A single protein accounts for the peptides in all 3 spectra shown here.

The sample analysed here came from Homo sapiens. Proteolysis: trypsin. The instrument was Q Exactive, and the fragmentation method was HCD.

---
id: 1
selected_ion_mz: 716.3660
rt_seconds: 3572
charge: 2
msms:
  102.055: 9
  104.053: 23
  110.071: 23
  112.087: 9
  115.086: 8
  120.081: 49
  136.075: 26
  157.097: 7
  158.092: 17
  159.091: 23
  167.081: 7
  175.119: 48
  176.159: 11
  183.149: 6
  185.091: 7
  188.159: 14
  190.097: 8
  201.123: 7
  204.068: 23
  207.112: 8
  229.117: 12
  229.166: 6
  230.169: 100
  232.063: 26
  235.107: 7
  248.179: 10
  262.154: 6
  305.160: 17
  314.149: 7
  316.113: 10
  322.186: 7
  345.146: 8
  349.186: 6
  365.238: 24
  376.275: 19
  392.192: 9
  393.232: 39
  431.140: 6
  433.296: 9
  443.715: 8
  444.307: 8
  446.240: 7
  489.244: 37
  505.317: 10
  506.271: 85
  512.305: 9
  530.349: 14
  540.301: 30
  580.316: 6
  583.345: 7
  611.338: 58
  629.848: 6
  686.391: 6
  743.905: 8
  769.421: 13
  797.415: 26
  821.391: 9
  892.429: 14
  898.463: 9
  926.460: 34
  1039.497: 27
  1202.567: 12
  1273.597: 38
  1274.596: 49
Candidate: (+229.16)-YFAWEPSFR [99%]
Peak annotations:
102.055: immonium E
112.087: immonium R-NH3
120.081: immonium F
136.075: immonium Y
157.097: internal-PS-CO
158.092: y1-NH3
159.091: immonium W
167.081: internal-PS-H2O
175.119: y1
185.091: internal-PS
207.112: internal-SF-CO
230.169: cleaved tag
235.107: internal-SF
305.160: y2-NH3
322.186: y2
365.238: a1
392.192: y3-NH3
393.232: b1
489.244: y4-NH3
506.271: y4
512.305: a2
540.301: b2
583.345: a3
611.338: b3
769.421: a4
797.415: b4
821.391: y6
892.429: y7
898.463: a5
926.460: b5
1039.497: y8

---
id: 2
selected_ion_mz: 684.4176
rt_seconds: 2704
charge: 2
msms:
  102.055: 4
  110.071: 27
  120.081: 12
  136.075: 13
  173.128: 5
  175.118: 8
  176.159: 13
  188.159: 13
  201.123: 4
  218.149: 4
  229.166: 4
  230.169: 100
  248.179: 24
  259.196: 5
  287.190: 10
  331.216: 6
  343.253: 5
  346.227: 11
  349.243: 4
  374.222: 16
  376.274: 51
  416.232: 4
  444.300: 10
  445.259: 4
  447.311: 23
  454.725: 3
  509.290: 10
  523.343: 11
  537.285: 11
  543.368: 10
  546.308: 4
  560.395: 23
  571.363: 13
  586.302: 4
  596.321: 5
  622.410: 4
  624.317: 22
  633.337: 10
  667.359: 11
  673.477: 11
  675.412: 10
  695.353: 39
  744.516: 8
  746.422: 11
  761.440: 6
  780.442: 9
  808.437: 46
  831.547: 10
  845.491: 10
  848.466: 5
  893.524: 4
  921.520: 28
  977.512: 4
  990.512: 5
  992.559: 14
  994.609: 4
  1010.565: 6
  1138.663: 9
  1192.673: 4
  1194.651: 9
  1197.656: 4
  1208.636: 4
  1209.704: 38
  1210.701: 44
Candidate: (+229.16)-GSYSALLAK(+229.16) [99%]
Peak annotations:
136.075: immonium Y
230.169: cleaved tag
259.196: a1
287.190: b1
346.227: a2
374.222: b2
376.274: y1
447.311: y2
509.290: a3
537.285: b3
543.368: y3-NH3
560.395: y3
596.321: a4
624.317: b4
667.359: a5
673.477: y4
675.412: parent-H2O++
695.353: b5
744.516: y5
780.442: a6
808.437: b6
831.547: y6
893.524: a7
921.520: b7
992.559: b8
994.609: y7

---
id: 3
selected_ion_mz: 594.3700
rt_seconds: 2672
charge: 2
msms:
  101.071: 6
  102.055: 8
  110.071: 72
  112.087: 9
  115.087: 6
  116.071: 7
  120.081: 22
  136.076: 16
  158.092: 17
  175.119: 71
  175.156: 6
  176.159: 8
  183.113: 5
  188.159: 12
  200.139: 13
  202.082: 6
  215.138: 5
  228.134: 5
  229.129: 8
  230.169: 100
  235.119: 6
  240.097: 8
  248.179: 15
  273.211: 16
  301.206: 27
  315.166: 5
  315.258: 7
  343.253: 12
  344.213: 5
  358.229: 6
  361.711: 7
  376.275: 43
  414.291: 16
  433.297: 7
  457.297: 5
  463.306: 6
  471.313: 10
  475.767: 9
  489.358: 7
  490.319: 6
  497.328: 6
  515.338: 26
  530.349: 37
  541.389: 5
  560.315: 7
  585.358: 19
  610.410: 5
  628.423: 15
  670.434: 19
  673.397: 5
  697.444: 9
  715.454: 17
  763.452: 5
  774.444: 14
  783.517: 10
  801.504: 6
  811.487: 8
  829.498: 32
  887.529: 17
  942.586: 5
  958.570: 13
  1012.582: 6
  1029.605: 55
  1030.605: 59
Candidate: (+229.16)-ALTLSNLAR [99%]
Peak annotations:
112.087: immonium R-NH3
158.092: y1-NH3
175.119: y1
229.129: y2-NH3
230.169: cleaved tag
273.211: a1
301.206: b1
315.166: internal-LSN
414.291: b2
497.328: b3-H2O
515.338: b3
560.315: y5
585.358: parent-H2O++
610.410: b4-H2O
628.423: b4
673.397: y6
697.444: b5-H2O
715.454: b5
774.444: y7
801.504: a6
811.487: b6-H2O
829.498: b6
887.529: y8
942.586: b7

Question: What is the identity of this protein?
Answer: ATP-binding cassette sub-family C member 2 (ABCC2, Q92887).